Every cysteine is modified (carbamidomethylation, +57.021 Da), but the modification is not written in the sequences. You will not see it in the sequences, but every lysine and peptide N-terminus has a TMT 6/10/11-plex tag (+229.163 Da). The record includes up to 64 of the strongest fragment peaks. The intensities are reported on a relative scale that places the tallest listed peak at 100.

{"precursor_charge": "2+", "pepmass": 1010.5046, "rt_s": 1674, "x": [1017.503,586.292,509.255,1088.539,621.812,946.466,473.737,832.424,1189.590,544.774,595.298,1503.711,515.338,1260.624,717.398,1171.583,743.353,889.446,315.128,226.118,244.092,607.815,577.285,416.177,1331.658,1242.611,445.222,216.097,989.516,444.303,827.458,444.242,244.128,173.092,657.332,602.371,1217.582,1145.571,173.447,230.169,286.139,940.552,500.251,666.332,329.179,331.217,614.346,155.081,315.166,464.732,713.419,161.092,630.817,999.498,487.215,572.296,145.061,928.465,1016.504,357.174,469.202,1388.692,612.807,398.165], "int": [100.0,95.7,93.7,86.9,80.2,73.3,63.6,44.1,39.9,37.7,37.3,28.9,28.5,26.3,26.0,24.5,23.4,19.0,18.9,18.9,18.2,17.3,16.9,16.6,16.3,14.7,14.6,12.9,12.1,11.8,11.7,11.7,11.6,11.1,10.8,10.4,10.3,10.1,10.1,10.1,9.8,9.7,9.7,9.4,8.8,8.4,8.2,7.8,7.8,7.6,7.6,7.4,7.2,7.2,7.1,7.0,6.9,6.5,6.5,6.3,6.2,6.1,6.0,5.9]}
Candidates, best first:
1. TLASDDGGAATAAGDLVSGAA - 99%
Modified residues: only the fixed ones; Molecular formula: C80[13C]4H139N22[15N]O34; Intensity explained: 52%; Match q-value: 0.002; Measured neutral mass: 2018.995 Da
Assigned peaks: 1017.503 b9, 1088.539 b10, 946.466 b8, 832.424 b6, 1189.590 b11, 1503.711 b15, 515.338 b3, 1260.624 b12, 717.398 b5, 1171.583 b11-H2O, 889.446 b7, 315.128 internal AAGD, 226.118 internal AAT-H2O, 244.092 internal AGD, 1331.658 b13, 1242.611 b12-H2O, 216.097 internal SGA, 444.303 b2, 244.128 internal AAT, 173.092 internal AT, 602.371 b4, 230.169 intact tag, 286.139 internal GDL, 331.217 b1, 155.081 internal AT-H2O, 315.166 internal AATA, 161.092 y2, 999.498 b9-H2O, 145.061 internal SG, 928.465 b8-H2O, 357.174 internal AGDL, 1388.692 b14

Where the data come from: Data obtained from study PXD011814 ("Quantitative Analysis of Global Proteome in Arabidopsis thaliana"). The material is from Arabidopsis thaliana. Recorded for this sample: material: seedling. Protein cleavage by trypsin. MS instrument: Q Exactive | fragmentation: HCD.